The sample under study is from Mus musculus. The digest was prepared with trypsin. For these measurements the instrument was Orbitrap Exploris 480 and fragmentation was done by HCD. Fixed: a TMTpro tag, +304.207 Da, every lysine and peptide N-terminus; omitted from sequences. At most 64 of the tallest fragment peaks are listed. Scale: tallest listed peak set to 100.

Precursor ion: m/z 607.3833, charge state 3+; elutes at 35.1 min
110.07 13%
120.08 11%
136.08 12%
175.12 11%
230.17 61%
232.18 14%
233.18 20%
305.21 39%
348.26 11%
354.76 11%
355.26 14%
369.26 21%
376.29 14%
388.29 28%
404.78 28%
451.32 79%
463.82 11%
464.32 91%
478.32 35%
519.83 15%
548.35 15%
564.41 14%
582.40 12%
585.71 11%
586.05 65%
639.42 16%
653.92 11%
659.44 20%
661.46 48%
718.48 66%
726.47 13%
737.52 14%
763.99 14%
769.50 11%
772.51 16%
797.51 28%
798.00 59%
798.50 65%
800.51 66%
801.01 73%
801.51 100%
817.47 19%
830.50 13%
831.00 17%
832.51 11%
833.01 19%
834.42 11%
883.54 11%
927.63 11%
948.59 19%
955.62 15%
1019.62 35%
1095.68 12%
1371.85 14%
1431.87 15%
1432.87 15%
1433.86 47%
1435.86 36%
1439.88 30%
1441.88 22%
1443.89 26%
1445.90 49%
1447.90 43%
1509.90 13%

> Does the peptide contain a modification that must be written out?
Yes. Modification(s): oxidation on M4.

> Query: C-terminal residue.
Lysine, K.

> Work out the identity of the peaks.
- y5-CH4SO, 801.51
- y1, 451.32
- y4, 718.48
- p-CH4SO³⁺, 586.05
- y3, 661.46
- intact tag, 305.21
- y7-CH4SO, 1019.62
- b3²⁺, 478.32
- b2²⁺, 404.78
- b1²⁺, 369.26
- y6-CH4SO, 948.59
- b3, 955.62
- y2, 564.41
- b1, 737.52
- b5-CH4SO, 1095.68
- imm. F, 120.08
- a3, 927.63

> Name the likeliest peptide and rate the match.
KAFM(ox)GPLK
ID confidence: almost certain, 99%
Not ruled out: nothing close

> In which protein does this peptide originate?
Large ribosomal subunit protein uL3 (Rpl3, P27659), residues 386 to 393.

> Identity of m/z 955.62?
It is b3 at m/z 955.62: the first 3 residues (KAF), charge 1+.